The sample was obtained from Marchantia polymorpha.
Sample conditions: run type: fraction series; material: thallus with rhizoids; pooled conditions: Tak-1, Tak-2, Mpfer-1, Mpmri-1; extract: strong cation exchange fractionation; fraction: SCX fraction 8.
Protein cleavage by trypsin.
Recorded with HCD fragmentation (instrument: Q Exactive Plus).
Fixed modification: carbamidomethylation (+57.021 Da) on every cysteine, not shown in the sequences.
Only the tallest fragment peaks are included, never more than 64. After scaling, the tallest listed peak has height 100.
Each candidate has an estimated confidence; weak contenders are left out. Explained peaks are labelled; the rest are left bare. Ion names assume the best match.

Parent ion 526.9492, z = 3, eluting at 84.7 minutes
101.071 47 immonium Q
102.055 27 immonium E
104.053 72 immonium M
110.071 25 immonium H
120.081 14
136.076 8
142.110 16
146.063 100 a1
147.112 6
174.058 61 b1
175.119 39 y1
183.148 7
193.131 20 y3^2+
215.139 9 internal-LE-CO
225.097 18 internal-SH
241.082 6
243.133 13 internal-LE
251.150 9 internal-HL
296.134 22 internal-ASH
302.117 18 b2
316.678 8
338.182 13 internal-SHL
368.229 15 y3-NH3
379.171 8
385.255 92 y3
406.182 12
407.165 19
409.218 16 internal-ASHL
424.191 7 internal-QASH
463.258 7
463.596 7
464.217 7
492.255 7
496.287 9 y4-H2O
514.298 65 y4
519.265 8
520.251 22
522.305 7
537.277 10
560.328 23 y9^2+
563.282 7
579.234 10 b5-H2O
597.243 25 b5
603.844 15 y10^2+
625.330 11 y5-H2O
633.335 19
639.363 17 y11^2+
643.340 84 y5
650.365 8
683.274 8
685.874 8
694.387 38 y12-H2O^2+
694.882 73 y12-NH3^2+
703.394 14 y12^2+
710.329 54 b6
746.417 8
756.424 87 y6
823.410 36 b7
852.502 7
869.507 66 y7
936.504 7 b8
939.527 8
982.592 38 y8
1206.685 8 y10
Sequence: [Acetyl]-MQASHLLLEEPIR (confidence 99%)
PTMs: acetylation on the N-terminus | Precursor error: +1.4 ppm | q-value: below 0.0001